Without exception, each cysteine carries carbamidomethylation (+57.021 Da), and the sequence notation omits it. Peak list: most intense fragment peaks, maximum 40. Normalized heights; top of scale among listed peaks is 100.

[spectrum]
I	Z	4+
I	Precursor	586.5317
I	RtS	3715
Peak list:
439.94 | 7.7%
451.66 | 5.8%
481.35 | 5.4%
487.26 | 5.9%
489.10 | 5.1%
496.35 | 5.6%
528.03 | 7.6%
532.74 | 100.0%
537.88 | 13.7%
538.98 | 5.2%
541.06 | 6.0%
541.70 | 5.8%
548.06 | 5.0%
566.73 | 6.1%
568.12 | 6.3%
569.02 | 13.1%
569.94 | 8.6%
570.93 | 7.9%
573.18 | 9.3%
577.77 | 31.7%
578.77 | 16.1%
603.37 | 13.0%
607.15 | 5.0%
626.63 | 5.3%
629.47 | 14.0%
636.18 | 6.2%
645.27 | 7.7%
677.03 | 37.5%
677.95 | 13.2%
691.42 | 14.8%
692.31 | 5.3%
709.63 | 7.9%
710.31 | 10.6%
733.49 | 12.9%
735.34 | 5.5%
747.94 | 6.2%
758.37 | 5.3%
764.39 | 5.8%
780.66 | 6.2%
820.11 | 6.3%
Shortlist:
#1 ESPGSGSFELFMIHPN(+0.98)GTGLHK | moderate
Peaks accounted for: y14^3 (532.74); y10^2 (537.88); y11^2 (603.37); y17^3 (629.47); y12^2 (677.03); y7-17 (710.31); y13^2 (733.49)

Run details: The digesting enzyme was trypsin. The fragments were produced by CID. Fragment masses are of low resolution, good to about 0.5 m/z.